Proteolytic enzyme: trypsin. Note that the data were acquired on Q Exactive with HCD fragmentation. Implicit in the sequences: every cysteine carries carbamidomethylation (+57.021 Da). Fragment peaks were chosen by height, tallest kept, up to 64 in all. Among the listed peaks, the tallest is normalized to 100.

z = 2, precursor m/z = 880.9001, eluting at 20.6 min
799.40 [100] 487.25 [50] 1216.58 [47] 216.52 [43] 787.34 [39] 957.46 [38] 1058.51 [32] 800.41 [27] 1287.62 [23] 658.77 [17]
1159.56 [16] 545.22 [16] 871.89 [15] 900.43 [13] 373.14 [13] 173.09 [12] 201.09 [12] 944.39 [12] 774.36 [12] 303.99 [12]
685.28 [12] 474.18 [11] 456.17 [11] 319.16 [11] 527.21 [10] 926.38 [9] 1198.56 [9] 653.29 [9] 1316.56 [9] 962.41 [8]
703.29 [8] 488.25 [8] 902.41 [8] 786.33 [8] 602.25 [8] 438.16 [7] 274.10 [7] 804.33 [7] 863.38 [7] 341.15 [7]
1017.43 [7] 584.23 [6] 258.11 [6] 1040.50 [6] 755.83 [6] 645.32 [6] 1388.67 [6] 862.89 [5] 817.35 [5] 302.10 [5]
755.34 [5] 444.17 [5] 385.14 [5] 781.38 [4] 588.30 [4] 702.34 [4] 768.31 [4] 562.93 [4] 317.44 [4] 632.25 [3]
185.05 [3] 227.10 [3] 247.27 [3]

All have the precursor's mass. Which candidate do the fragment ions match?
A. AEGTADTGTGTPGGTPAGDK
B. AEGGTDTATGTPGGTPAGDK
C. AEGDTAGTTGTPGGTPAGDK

The answer is C, AEGDTAGTTGTPGGTPAGDK. Per candidate, the matched b and y ions number 16 for A, 15 for B and 22 for C.

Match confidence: confident
Marked peaks: {"319.16": "y3 +GDK", "487.25": "y5 +PA", "588.30": "y6 +T", "645.32": "y7 +G", "702.34": "y8 +G", "799.40": "y9 +P", "900.43": "y10 +T", "957.46": "y11 +G", "1058.51": "y12 +T", "1159.56": "y13 +T", "1216.58": "y14 +G", "1287.62": "y15 +A", "1388.67": "y16 +T", "201.09": "b2 +AE", "258.11": "b3 +G", "373.14": "b4 +D", "474.18": "b5 +T", "545.22": "b6 +A", "602.25": "b7 +G", "703.29": "b8 +T", "804.33": "b9 +T", "962.41": "b11 +GT", "781.38": "y9-H2O", "1040.50": "y12-H2O", "1198.56": "y14-H2O", "456.17": "b5-H2O", "527.21": "b6-H2O", "584.23": "b7-H2O", "685.28": "b8-H2O", "786.33": "b9-H2O", "944.39": "b11-H2O", "173.09": "a2", "871.89": "parent-H2O++", "274.10": "int. GDT", "302.10": "int. EGD", "341.15": "int. PAGD"}